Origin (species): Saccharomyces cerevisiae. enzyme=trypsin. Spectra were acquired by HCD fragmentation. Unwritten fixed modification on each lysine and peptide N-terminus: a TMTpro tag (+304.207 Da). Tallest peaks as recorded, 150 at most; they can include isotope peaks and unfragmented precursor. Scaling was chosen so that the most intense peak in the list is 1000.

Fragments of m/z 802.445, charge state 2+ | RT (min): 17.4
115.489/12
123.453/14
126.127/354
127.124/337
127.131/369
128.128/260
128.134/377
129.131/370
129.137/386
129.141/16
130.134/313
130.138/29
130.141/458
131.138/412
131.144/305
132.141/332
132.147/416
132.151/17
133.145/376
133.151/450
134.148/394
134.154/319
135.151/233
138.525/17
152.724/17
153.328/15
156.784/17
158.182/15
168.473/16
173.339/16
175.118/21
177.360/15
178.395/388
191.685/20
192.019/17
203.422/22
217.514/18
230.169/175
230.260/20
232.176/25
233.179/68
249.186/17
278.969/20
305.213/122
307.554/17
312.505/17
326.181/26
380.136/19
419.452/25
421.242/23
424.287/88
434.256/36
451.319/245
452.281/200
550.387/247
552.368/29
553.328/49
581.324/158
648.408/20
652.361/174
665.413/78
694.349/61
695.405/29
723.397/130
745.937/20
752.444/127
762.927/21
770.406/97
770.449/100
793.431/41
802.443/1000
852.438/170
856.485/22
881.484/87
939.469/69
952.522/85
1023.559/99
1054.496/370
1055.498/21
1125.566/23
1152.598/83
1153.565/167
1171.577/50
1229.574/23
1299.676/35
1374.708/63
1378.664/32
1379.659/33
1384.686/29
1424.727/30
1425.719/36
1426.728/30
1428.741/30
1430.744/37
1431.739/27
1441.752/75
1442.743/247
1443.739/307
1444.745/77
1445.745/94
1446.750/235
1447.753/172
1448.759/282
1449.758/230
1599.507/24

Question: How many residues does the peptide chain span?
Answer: Its length is 9 residues.

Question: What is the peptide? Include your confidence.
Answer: FEAAESDVK [firm, 99%]

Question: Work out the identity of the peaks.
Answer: 126.127 reporter ion, 127.124 reporter ion, 127.131 reporter ion, 128.128 reporter ion, 128.134 reporter ion, 129.131 reporter ion, 129.137 reporter ion, 129.141 reporter ion, 130.134 reporter ion, 130.138 reporter ion, 130.141 reporter ion, 131.138 reporter ion, 131.144 reporter ion, 132.141 reporter ion, 132.147 reporter ion, 132.151 reporter ion, 133.145 reporter ion, 133.151 reporter ion, 134.148 reporter ion, 134.154 reporter ion, 135.151 reporter ion, 305.213 whole tag, 424.287 a1, 451.319 y1, 452.281 b1, 550.387 y2, 553.328 a2, 581.324 b2, 652.361 b3, 665.413 y3, 695.405 a4, 723.397 b4, 752.444 y4, 793.431 p-18^2, 802.443 p^2, 852.438 b5, 881.484 y5, 939.469 b6, 952.522 y6, 1023.559 y7, 1054.496 b7, 1055.498 b7 M+1, 1125.566 a8, 1152.598 y8, 1153.565 b8

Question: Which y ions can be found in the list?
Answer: y1, y2, y3, y4, y5, y6, y7 and y8.

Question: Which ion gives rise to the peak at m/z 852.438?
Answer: m/z 852.438 is due to b5, that is, the first 5 residues (FEAAE), charge 1+.